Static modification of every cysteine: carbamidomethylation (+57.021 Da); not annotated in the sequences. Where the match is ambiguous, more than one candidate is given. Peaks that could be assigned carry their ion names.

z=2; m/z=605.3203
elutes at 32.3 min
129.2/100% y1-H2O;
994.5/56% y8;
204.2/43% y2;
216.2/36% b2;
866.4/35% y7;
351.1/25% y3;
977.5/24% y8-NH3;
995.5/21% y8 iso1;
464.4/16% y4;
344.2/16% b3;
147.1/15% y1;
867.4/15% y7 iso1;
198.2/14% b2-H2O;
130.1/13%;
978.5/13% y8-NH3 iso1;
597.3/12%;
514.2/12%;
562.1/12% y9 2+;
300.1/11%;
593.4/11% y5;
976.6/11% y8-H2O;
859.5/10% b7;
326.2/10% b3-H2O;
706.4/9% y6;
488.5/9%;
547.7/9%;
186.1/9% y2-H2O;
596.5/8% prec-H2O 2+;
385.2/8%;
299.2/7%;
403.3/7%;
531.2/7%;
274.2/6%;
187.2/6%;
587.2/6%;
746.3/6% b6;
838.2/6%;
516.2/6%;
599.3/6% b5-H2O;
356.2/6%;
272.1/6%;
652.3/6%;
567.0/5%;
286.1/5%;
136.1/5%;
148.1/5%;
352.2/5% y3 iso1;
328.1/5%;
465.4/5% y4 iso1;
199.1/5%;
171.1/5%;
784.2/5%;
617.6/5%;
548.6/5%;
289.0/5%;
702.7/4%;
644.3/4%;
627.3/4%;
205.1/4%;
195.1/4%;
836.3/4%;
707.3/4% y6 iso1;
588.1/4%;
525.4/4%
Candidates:
1) SKQCLELFGK | 0.99
Formula: C53H88N14O16S
Share of listed intensity explained: 70%
Neutral mass: 1208.626 Da

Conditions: The analysed material came from Sus scrofa domesticus. Recorded for this sample: strain: Duroc; material: seminal plasma extracellular vesicles; method: nano-LC C18, Orbitrap Fusion Lumos, positive mode, data-dependent acquisition. Protein digestion was performed with trypsin. Fragmentation mode: HCD. Expect fragment mass errors of up to 0.5 m/z.